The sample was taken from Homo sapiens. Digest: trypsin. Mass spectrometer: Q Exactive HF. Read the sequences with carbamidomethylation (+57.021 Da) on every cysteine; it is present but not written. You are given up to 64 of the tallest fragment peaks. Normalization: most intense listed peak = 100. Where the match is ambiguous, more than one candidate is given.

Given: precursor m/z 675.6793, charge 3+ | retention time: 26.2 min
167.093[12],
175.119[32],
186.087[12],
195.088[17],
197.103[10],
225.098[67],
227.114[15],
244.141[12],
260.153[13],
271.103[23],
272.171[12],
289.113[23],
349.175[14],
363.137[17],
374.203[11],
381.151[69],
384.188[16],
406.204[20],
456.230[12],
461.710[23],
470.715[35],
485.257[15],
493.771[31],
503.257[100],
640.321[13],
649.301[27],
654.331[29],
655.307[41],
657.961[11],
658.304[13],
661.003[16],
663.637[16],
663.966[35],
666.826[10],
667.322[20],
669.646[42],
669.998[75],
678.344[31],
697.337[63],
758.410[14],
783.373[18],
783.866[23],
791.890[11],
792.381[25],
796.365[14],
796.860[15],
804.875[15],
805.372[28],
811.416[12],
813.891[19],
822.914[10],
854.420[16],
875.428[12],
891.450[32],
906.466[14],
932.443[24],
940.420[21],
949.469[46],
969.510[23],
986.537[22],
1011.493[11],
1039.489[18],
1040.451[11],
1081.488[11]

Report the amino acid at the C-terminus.
Arginine (R).

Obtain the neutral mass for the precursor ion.
2024.016 Da, which is the difference m/z − 1.00728 multiplied by 3.

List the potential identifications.
SRHENTSQVPLQESRTR
Confidence in the match: 0.99

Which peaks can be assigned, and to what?
175.119 -> y1+; 227.114 -> b2-NH3+; 244.141 -> b2+; 260.153 -> y4++; 381.151 -> HEN internal; 461.710 -> b8-H2O++; 470.715 -> b8++; 485.257 -> y8-NH3++; 493.771 -> y8++; 669.998 -> precursor-NH3+++; 822.914 -> y14++; 875.428 -> b15++; 891.450 -> y15++; 940.420 -> b8+; 969.510 -> y16++; 986.537 -> y8+; 1011.493 -> a9+; 1039.489 -> b9+